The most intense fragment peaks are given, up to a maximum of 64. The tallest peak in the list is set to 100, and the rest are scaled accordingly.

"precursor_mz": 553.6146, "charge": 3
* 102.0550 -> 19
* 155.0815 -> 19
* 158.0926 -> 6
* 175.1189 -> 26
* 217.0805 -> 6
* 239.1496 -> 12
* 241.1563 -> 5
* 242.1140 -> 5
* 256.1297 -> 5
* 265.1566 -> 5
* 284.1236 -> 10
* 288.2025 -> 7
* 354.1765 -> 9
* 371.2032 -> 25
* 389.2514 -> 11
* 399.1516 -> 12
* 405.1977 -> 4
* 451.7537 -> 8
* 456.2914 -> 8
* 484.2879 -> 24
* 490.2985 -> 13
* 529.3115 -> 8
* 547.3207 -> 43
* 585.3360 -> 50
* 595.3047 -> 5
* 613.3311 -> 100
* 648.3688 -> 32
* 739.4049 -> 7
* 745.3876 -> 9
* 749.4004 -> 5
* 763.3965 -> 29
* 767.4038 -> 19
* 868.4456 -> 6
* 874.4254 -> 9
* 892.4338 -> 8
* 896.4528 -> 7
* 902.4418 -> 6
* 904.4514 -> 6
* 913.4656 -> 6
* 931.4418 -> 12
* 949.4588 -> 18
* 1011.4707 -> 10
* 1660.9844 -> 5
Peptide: VRDLEPGEDTGTTIR (secure, 99%)
Modifications: none; Molecular formula: C68H115N21O27; Calculated monoisotopic mass: 1657.8271 Da; Intensity explained: 91%; Bond coverage: 12 of 14; Protein: DNA gyrase subunit B (gyrB, D4GZ01); Protein's organism: Haloferax volcanii; Precursor neutral mass: 1657.822 Da; Residues the ladder does not order: V1-D3
Labelled peaks: 102.0550 imm. E | 155.0815 int(PG) | 158.0926 y1-17 | 175.1189 y1 | 217.0805 int(DT) | 239.1496 b2-17 | 265.1566 y5-18^2 | 284.1236 int(EPG) | 288.2025 y2 | 354.1765 b3-17 | 371.2032 b3 | 389.2514 y3 | 399.1516 int(PGED) | 456.2914 a4 | 484.2879 b4 | 490.2985 y4 | 529.3115 y5-18 | 547.3207 y5 | 585.3360 a5 | 613.3311 b5 | 648.3688 y6 | 739.4049 a7 | 745.3876 y7-18 | 749.4004 b7-18 | 763.3965 y7 | 767.4038 b7 | 874.4254 y8-18 | 892.4338 y8 | 896.4528 b8 | 931.4418 y9-18 | 949.4588 y9 | 1011.4707 b9

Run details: Species of origin: Haloferax volcanii. Nickel-chelating Sepharose affinity eluates dialyzed, trypsin digested, C18 desalted; nanoLC on 50 cm C18 column, Orbitrap Velos Pro, data-dependent CID or HCD MS/MS; Proteome Discoverer SEQUEST search. Sample conditions: material: cytoplasmic extract, nickel affinity eluate; extract: His6-tag co-affinity isolation, tryptic digest. Proteins were proteolysed with trypsin. Run on LTQ Orbitrap Velos, fragmented with HCD.